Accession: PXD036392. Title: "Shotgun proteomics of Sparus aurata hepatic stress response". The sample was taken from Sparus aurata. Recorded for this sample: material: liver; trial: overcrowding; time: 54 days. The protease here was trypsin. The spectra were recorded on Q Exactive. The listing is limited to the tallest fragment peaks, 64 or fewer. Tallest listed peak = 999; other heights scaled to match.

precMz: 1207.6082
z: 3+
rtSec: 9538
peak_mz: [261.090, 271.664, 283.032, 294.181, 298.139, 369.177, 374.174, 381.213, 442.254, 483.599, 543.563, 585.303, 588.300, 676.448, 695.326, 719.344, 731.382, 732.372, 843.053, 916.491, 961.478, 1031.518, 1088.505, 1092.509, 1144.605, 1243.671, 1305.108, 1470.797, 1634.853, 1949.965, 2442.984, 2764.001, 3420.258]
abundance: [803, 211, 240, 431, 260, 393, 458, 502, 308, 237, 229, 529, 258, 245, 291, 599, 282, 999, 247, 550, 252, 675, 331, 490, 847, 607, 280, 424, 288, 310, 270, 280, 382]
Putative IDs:
1. MEIPFLTEMPEAAVIDEAYNLVIDAIFGFSFK [0.90]
Modifications: none
Calculated mass: 3619.7870 Da
Precursor mass error: +4.3 ppm
Intensity explained: 69%
Backbone bonds with an ion: 14 of 31
Taxon: Sparus aurata
Precursor neutral mass: 3619.803 Da
Marked peaks:
| m/z | ion |
|---|---|
| 294.181 | y2 |
| 381.213 | y3 |
| 585.303 | y5 |
| 732.372 | y6 |
| 916.491 | y8 |
| 1031.518 | y9 |
| 1144.605 | y10 |
| 1243.671 | y11 |
| 1470.797 | y13 |
| 261.090 | b2 |
| 374.174 | b3 |
| 731.382 | b6 |
| 961.478 | b8 |
| 1092.509 | b9 |
| 298.139 | int PEA |
| 369.177 | int PEAA |
| 588.300 | int PFLTE |
| 719.344 | int PFLTEM |